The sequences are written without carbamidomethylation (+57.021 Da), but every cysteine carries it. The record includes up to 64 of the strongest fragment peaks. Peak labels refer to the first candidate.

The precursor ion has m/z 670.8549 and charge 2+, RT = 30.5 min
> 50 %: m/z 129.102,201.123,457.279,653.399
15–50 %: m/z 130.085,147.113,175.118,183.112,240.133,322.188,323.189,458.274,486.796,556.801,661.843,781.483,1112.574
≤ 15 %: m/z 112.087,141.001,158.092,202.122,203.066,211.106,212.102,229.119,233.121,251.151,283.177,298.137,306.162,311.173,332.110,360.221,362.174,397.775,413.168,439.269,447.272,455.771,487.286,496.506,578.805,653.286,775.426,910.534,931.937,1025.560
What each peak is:
129.10  y1-H2O
130.09  y1-NH3
147.11  y1
201.12  a2
203.07  int SD
211.11  b2-H2O
212.10  int PGG
229.12  b2
298.14  b3-H2O
311.17  int VPGG
332.11  int SDE
360.22  y4
413.17  b4-H2O
455.77  y9++
457.28  y5
556.80  y11++
653.40  y7
661.84  p-H2O++
781.48  y8
910.53  y9
1025.56  y10
Peptide call: EVSDEKPVPGGVK (99%)
Modifications: none | Molecular formula: C58H97N15O21 | Calculated monoisotopic mass: 1339.6983 Da | Intensity explained: 67% | Backbone bonds with an ion: 8 of 12 | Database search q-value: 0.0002 | Observed mass: 1339.695 Da

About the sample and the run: Sample: Saccharomyces cerevisiae. Sample conditions: strain: S288c (ATCC 204508); material: tryptic digest of whole cells with spiked-in protein digests; spike-in mixture: sample 1. Proteolysis was carried out with trypsin. Run on Q Exactive, fragmented with HCD.